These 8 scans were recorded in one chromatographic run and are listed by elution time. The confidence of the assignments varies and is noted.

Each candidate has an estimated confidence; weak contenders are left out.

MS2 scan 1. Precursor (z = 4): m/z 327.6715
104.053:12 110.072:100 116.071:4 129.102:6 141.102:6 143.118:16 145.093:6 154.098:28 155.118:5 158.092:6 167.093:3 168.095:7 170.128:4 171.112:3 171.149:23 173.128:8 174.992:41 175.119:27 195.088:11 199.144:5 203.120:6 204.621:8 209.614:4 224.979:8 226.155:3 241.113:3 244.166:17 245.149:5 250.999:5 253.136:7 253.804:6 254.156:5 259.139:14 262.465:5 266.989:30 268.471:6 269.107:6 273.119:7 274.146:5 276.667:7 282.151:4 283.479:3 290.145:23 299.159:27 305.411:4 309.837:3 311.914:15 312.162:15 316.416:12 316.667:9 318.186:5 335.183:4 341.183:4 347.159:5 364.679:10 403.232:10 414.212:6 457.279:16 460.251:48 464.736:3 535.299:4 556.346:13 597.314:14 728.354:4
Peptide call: HGK(cam)TVMHGLDR
Match confidence: 60%
Also possible: H(cam)GKTVMHGLDR 10%
Same sequence; the site is what is uncertain.
Fragment matches (best match):
- H immonium, 110.072
- y4, 460.251
- y5++, 299.159
- y1, 175.119
- y2, 290.145
- int(GL-CO), 143.118
- y5, 597.314
- M immonium, 104.053
- b2, 195.088
- y6++, 364.679
- y3, 403.232
- y2-NH3, 273.119
- y7++, 414.212
- int(MH), 269.107
- y1-NH3, 158.092
- b5-NH3++, 282.151
- y6, 728.354
- y8++, 464.736
- int(MH-CO), 241.113
- int(GL), 171.112
- a2, 167.093
- b7+++, 283.479

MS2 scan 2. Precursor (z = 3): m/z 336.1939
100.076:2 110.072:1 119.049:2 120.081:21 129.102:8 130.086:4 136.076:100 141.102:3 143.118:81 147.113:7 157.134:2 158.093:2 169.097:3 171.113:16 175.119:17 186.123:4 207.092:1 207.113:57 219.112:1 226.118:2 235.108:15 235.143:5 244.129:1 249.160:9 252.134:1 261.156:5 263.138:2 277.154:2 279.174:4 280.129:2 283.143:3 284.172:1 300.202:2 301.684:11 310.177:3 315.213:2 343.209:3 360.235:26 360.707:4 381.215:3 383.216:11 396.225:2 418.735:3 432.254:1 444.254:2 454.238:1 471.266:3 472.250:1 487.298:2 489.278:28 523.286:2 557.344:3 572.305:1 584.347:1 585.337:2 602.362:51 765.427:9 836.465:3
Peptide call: AVAYLEK(cam)R
Match confidence: 75%
Also possible: none found
Fragment matches:
- Y immonium, 136.076
- a2, 143.118
- int(AY-CO), 207.113
- y4, 602.362
- y3, 489.278
- y2, 360.235
- y1, 175.119
- b2, 171.113
- int(AY), 235.108
- y4++, 301.684
- y5++, 383.216
- y5, 765.427
- int(YL-CO), 249.160
- y6++, 418.735
- y3-H2O, 471.266
- y6, 836.465
- y2-NH3, 343.209
- y4-NH3, 585.337
- y1-NH3, 158.093
- int(YL), 277.154
- y3-NH3, 472.250
- y4-H2O, 584.347

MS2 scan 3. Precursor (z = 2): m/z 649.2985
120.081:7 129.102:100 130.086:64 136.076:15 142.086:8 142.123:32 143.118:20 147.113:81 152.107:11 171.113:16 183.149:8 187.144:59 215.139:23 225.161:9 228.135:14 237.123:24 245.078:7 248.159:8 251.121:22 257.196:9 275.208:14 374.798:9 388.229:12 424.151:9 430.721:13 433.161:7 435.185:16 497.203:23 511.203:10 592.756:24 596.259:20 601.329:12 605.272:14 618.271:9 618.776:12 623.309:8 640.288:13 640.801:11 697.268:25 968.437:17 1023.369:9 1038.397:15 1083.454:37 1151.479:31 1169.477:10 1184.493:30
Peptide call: ITDETDYYKK with a sodium ion in place of a proton (+21.982 Da); the site is not settled
Match confidence: 90%
Also possible: none found
Fragment matches:
- y1-H2O, 129.102
- y1, 147.113
- y1-NH3, 130.086
- a2, 187.144
- y8, 1083.454
- b9, 1151.479
- y9, 1184.493
- b6, 697.268
- y9++, 592.756
- b2, 215.139
- y7, 968.437
- Y immonium, 136.076
- y2, 275.208
- prec-H2O++, 640.288
- y4, 601.329
- y2-H2O, 257.196

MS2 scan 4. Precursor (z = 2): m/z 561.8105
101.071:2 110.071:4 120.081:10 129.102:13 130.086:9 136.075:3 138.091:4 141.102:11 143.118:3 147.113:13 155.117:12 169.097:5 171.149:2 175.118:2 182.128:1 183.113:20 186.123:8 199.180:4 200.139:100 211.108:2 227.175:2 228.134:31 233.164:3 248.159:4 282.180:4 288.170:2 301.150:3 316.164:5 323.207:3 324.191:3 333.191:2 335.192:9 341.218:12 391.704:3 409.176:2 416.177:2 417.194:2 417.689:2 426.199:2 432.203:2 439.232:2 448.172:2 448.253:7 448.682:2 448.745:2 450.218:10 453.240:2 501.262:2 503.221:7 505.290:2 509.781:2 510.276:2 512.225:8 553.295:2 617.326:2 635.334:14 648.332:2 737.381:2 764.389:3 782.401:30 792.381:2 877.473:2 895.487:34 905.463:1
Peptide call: NLLFK(cam)DSTK
Match confidence: 75%
Also possible: none found
Fragment matches:
- a2, 200.139
- y7, 895.487
- b2, 228.134
- y6, 782.401
- y5, 635.334
- y1, 147.113
- y1-H2O, 129.102
- b3, 341.218
- y4, 450.218
- F immonium, 120.081
- y3, 335.192
- y1-NH3, 130.086
- y2, 248.159
- int(LL-CO), 199.180
- int(K(cam)D), 301.150
- y6++, 391.704
- y6-H2O, 764.389
- b3-NH3, 324.191
- b3-H2O, 323.207
- b2-NH3, 211.108
- y5-H2O, 617.326
- y7-H2O, 877.473
- prec-NH3++, 553.295
- int(FK(cam)), 333.191
- int(LL), 227.175

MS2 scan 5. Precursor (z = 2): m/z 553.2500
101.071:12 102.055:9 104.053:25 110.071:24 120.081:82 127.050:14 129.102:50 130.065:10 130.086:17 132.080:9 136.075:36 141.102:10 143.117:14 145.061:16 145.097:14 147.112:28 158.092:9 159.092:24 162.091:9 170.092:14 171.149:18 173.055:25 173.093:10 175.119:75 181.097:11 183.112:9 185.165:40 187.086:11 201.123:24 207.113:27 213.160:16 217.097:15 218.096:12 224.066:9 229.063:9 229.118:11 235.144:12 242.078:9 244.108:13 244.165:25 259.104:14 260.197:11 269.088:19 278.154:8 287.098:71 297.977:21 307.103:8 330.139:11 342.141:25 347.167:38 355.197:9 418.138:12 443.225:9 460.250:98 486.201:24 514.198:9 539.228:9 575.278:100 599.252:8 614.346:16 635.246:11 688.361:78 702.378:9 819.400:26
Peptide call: N(deam)GNMLDIGDR
Match confidence: 98%
Also possible: none found
Source protein: C3/C5 convertase (LOC106569366, A0ABM3CUK0)
Taxon: Salmo salar
Order not shown by the fragments: N1-G2, G8-D9
Fragment matches:
- y5, 575.278
- y4, 460.250
- y6, 688.361
- y1, 175.119
- b3, 287.098
- y3, 347.167
- y7, 819.400
- b2, 173.055
- M immonium, 104.053
- int(LD-CO), 201.123
- b3-H2O, 269.088
- a2, 145.061
- a3, 259.104
- b4, 418.138
- y3-NH3, 330.139
- int(LD), 229.118
- y1-NH3, 158.092
- y4-NH3, 443.225
- b5-NH3, 514.198

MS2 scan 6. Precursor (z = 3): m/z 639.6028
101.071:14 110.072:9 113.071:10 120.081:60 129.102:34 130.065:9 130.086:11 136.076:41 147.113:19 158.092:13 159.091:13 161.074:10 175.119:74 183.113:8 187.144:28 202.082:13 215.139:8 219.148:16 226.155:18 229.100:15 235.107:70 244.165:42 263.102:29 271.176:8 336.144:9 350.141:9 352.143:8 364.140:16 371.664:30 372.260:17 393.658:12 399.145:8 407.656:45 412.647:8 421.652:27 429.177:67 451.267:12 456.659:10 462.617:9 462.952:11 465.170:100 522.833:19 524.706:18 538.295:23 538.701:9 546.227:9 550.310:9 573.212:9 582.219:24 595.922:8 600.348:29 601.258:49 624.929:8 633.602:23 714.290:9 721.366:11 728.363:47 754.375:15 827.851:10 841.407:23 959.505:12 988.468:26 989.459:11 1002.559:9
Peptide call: DFVQGTQDFSDTSYIR and a calcium ion in place of two protons (+37.947 Da), position not fixed by the fragments
Match confidence: 90%
Also possible: none found
Source protein: Angiotensinogen (ANGT, B5X4A7)
Taxon: Salmo salar
Fragment matches:
- y1, 175.119
- a2, 235.107
- F immonium, 120.081
- y15+++, 601.258
- Y immonium, 136.076
- b2, 263.102
- y8, 988.468
- y7, 841.407
- y4, 538.295
- prec-H2O+++, 633.602
- y6, 754.375
- Q immonium, 101.071
- y1-NH3, 158.092
- y3, 451.267
- y14++, 827.851
- y12++, 714.290
- y2-NH3, 271.176

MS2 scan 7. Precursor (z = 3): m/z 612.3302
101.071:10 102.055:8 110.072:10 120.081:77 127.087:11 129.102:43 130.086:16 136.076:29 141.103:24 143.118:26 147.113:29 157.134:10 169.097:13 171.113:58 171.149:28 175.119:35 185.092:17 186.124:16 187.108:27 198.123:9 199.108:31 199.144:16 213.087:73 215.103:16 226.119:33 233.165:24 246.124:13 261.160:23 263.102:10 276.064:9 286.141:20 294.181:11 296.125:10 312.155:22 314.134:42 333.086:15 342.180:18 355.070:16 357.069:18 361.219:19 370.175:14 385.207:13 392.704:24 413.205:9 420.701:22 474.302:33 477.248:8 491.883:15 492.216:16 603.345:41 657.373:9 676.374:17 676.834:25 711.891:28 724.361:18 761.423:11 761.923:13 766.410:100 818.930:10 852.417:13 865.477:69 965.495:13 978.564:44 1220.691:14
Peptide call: TPDVAMGK(cam)LVYEISVR
Match confidence: 70%
Also possible: none found
Fragment matches:
- y6, 766.410
- int(PD), 213.087
- y7, 865.477
- a2, 171.113
- y8, 978.564
- b3, 314.134
- y5, 603.345
- y1, 175.119
- y4, 474.302
- b2, 199.108
- Y immonium, 136.076
- y12++, 711.891
- int(SV), 187.108
- b8-NH3++, 420.701
- int(PDV), 312.155
- a3, 286.141
- y3, 361.219
- y11++, 676.374
- int(PD-CO), 185.092
- int(DV), 215.103
- y10, 1220.691
- int(SV-H2O), 169.097
- a4, 385.207
- y13++ 13C, 761.923
- y13++, 761.423
- b3-H2O, 296.125
- b4, 413.205
- E immonium, 102.055

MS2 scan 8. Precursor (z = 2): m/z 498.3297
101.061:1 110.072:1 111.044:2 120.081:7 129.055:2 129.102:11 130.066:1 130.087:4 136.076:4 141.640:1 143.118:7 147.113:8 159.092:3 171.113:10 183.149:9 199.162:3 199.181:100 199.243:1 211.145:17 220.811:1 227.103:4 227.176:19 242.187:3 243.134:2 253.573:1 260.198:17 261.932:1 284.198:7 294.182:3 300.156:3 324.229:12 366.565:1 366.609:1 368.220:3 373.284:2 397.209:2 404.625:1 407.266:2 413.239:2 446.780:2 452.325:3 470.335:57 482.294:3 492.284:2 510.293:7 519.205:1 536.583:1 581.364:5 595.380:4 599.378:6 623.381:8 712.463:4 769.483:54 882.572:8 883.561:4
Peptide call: LLGLEPLLK
Match confidence: 99%
Also possible: none found
Peptide ends: one end was not made by the enzyme
Order not shown by the fragments: none
Fragment matches:
- a2, 199.181
- y4, 470.335
- y7, 769.483
- b2, 227.176
- int(PL), 211.145
- y2, 260.198
- int(PLL), 324.229
- y1-H2O, 129.102
- int(LG), 171.113
- int(PL-CO), 183.149
- b6, 623.381
- y8, 882.572
- y1, 147.113
- b3, 284.198
- int(LG-CO), 143.118
- y5, 599.378
- y5-H2O, 581.364
- y1-NH3, 130.087
- int(EP), 227.103
- a6, 595.380
- y6, 712.463
- int(GLE), 300.156
- y4-H2O, 452.325
- y2-H2O, 242.187
- int(LE), 243.134
- int(LGLE), 413.239
- int(GLEP), 397.209
- y3, 373.284

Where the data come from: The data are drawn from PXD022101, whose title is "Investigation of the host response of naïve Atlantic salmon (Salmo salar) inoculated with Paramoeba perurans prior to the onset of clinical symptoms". organism=Salmo salar. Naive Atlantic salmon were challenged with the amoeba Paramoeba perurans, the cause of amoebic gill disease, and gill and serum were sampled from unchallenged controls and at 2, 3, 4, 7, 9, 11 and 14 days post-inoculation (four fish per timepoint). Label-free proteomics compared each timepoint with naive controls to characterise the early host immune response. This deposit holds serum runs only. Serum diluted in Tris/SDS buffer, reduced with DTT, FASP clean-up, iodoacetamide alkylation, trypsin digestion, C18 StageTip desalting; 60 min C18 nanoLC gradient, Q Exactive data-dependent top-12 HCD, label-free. Sample details: material: blood serum. Proteins were proteolysed with trypsin. Instrument: Q Exactive; fragmentation: HCD.